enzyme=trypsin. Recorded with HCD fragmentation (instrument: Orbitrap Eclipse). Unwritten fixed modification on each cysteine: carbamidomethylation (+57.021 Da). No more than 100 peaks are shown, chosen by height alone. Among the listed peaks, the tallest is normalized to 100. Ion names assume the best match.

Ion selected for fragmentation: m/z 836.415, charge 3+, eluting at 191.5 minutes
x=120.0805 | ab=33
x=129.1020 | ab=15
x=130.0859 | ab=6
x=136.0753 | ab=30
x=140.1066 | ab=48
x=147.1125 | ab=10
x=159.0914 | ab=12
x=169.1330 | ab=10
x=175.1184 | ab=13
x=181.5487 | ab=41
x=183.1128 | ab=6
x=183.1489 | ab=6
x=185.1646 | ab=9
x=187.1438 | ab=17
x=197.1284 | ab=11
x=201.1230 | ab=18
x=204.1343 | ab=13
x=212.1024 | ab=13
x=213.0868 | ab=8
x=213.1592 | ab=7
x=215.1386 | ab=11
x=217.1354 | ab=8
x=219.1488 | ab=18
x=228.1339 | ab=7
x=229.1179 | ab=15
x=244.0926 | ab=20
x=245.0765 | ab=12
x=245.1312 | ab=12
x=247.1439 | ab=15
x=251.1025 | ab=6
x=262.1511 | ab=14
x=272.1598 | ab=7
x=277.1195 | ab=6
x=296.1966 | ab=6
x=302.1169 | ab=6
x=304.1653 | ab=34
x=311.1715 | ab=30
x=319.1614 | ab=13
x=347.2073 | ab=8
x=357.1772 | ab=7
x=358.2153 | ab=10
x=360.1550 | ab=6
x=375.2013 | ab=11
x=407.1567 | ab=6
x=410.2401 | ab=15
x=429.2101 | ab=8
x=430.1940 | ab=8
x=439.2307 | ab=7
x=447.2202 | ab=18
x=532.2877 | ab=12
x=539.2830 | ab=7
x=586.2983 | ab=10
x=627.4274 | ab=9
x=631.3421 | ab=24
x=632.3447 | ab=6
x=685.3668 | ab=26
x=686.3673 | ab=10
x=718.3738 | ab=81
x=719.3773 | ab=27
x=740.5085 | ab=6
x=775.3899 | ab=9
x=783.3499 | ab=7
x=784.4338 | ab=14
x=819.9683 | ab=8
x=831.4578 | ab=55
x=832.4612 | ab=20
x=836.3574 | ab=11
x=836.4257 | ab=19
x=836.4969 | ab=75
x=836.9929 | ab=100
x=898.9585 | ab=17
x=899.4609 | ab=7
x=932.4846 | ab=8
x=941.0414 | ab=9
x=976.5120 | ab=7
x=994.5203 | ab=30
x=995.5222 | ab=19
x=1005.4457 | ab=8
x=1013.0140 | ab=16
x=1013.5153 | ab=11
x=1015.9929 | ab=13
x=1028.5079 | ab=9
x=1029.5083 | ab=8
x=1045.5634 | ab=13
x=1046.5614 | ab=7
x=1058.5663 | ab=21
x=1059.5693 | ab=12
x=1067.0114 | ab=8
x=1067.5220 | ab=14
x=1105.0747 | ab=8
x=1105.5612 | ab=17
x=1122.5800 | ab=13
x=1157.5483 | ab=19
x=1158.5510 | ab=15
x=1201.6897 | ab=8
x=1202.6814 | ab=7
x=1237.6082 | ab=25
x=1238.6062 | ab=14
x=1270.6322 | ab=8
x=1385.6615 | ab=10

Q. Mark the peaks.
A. 147.1125 is y1 +K | 204.1343 is y2 +G | 319.1614 is y3 +D | 447.2202 is y4 +Q | 631.3421 is y5 +K[Propionyl] | 718.3738 is y6 +S | 831.4578 is y7 +L | 994.5203 is y8 +Y | 1122.5800 is y9 +Q | 1237.6082 is y10 +D | 247.1439 is b2 +VF | 304.1653 is b3 +G | 375.2013 is b4 +A | 586.2983 is b6 +PN | 685.3668 is b7 +V | 784.4338 is b8 +V | 1028.5079 is b10 +ED | 1157.5483 is b11 +E | 1270.6322 is b12 +I | 1385.6615 is b13 +D | 129.1020 is y1-H2O | 130.0859 is y1-NH3 | 429.2101 is y4-H2O | 430.1940 is y4-NH3 | 976.5120 is y8-H2O | 1105.5612 is y9-NH3 | 219.1488 is a2 | 347.2073 is a4 | 183.1128 is LS-H2O internal | 201.1230 is LS internal | 212.1024 is PN internal | 229.1179 is VE internal | 244.0926 is DQ internal | 245.0765 is ED internal | 272.1598 is SK[Propionyl] internal | 311.1715 is PNV internal | 357.1772 is IDQ internal | 407.1567 is DQY internal | 410.2401 is PNVV internal | 539.2830 is PNVVE internal | 120.0805 is immonium F | 136.0753 is immonium Y | 632.3447 is y5 iso1 | 686.3673 is b7 iso1 | 719.3773 is y6 iso1 | 832.4612 is y7 iso1 | 995.5222 is y8 iso1 | 1029.5083 is b10 iso1 | 1158.5510 is b11 iso1 | 1238.6062 is y10 iso1

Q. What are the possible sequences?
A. VFGAPNVVEDEIDQYLSK[Propionyl]QDGK
Probability correct: 0.90

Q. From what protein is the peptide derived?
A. Nuclear protein localization protein 4 homolog (NPLOC4, Q8TAT6, Homo sapiens), residues 99 to 120.

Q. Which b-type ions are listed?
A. b2, b3, b4, b6, b7, b8, b10, b11, b12 and b13.

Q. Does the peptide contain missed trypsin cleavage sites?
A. Count: 0.